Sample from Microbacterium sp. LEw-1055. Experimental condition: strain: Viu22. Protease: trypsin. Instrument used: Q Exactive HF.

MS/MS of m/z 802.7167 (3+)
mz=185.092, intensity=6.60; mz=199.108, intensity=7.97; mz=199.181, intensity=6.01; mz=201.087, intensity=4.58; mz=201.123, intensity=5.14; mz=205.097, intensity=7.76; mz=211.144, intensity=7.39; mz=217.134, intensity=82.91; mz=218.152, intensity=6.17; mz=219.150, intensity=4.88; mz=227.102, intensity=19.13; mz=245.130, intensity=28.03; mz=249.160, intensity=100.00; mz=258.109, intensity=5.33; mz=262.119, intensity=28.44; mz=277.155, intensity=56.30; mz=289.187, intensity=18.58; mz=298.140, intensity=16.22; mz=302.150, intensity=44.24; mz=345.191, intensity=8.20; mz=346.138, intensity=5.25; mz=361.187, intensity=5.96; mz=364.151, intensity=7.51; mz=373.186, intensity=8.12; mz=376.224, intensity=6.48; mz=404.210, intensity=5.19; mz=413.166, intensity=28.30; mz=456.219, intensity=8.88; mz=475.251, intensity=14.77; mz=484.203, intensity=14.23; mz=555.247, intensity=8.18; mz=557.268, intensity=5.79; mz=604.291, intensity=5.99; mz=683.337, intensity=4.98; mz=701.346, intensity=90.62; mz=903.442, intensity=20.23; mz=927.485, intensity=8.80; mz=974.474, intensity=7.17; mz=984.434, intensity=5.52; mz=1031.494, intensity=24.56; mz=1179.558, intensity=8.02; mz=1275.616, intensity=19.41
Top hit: YIVFNFDTMPFGATTPEADAAK
Certainty: 0.99
Next best: none found
PTMs: none; Precursor error: +1.4 ppm; Share of listed intensity explained: 90%; Precursor neutral mass: 2405.128 Da; Residues whose order the peaks leave open: Y1-I2, F4-M9, P10-F11, A21-K22
Ions assigned:
218.15 y2
289.19 y3
404.21 y4
475.25 y5
604.29 y6
701.35 y7
903.44 y9
974.47 y10
1031.49 y11
1275.62 y13
277.16 b2
376.22 b3
201.12 y2-NH3
683.34 y7-H2O
249.16 a2
199.11 internal-TP
201.09 internal-EA
205.10 internal-FG
217.13 internal-PF-CO
227.10 internal-PE
245.13 internal-PF
258.11 internal-ADA
262.12 internal-FN
298.14 internal-PEA
302.15 internal-PFG
346.14 internal-FDT-H2O
361.19 internal-VFN
364.15 internal-FDT
373.19 internal-PFGA
413.17 internal-PEAD
484.20 internal-PEADA